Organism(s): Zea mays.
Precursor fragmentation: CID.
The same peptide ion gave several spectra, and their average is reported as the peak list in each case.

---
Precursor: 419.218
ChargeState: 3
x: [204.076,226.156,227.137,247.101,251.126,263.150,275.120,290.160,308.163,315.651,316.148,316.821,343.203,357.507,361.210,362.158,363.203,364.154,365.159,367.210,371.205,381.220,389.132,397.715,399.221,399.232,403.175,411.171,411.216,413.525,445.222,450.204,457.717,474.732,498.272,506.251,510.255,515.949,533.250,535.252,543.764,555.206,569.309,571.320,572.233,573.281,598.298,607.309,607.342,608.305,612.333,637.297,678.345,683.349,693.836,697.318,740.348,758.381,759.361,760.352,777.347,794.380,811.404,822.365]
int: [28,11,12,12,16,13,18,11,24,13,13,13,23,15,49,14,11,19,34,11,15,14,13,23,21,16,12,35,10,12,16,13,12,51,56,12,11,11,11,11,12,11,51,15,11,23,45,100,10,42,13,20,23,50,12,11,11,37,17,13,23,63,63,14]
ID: GIHHQNAHVSR - firm, 99%
Mods: none; Intensity explained: 37%; Cleavages seen: 6 of 10
Ion assignments: 290.160 b3-H2O, 308.163 b3, 316.821 y8(3+), 343.203 y3-H2O, 361.210 y3, 403.175 int(HHQ), 413.525 p-NH3(3+), 445.222 b4, 474.732 y8(2+), 498.272 y4, 569.309 y5, 573.281 b5, 683.349 y6, 740.348 b7-H2O, 794.380 y7-NH3, 811.404 y7